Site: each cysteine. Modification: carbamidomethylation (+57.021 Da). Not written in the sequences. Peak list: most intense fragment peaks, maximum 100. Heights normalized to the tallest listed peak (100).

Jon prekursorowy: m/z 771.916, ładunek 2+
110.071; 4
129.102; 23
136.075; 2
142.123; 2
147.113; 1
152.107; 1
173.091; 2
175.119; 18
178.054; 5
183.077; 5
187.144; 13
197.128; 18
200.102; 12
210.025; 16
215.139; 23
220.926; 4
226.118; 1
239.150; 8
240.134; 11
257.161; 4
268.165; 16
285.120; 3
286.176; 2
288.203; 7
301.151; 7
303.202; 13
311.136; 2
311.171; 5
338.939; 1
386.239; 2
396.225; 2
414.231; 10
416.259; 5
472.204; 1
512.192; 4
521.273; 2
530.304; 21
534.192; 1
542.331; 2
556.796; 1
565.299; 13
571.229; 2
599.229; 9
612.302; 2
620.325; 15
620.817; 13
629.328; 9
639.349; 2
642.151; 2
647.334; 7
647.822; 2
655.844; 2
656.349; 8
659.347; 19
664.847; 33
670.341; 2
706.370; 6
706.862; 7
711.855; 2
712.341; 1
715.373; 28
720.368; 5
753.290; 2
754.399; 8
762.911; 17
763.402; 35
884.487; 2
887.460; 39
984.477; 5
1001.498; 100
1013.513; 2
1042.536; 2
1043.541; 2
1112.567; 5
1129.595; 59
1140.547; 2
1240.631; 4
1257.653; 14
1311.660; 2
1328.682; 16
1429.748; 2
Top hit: LTAQKNDLENQLR
Certainty: 0.99
Formula: C64H111N21O23; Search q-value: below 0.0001; Measured neutral mass: 1541.817 Da
Ion assignments: 1001.50 (y8), 1129.60 (y9), 887.46 (y7), 763.40 (precursor-17^2+), 664.85 (y11^2+), 715.37 (y12^2+), 215.14 (b2), 530.30 (y4), 659.35 (y5), 175.12 (y1), 197.13 (b2-18), 762.91 (precursor-18^2+), 1328.68 (y11), 268.17 (b3-18), 620.33 (y10-18^2+), 1257.65 (y10), 565.30 (y9^2+), 620.82 (y10-17^2+), 187.14 (a2), 200.10 (int AQ), 414.23 (b4), 629.33 (y10^2+), 288.20 (y2), 301.15 (int TAQ), 706.86 (y12-17^2+), 706.37 (y12-18^2+), 1112.57 (y9-17), 984.48 (y8-17), 416.26 (y3), 257.16 (int QK), 1240.63 (y10-17), 396.23 (b4-18), 542.33 (b5), 1311.66 (y11-17), 386.24 (a4), 1429.75 (y12), 655.84 (y11-18^2+), 1013.51 (b9), 173.09 (int TA), 286.18 (b3), 884.49 (b8), 639.35 (b6-17), 556.80 (y9-17^2+), 472.20 (int NDLE)

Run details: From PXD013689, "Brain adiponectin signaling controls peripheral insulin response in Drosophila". The sample was taken from Drosophila melanogaster. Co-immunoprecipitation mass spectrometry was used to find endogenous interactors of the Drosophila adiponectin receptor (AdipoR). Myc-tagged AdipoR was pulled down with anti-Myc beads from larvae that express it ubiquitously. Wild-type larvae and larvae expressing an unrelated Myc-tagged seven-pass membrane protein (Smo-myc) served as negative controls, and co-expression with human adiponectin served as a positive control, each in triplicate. Recorded for this sample: material: whole larvae lysate; extract: anti-Myc immunoprecipitation. Protease used: trypsin. The mass spectrometer used for acquisition was Q Exactive.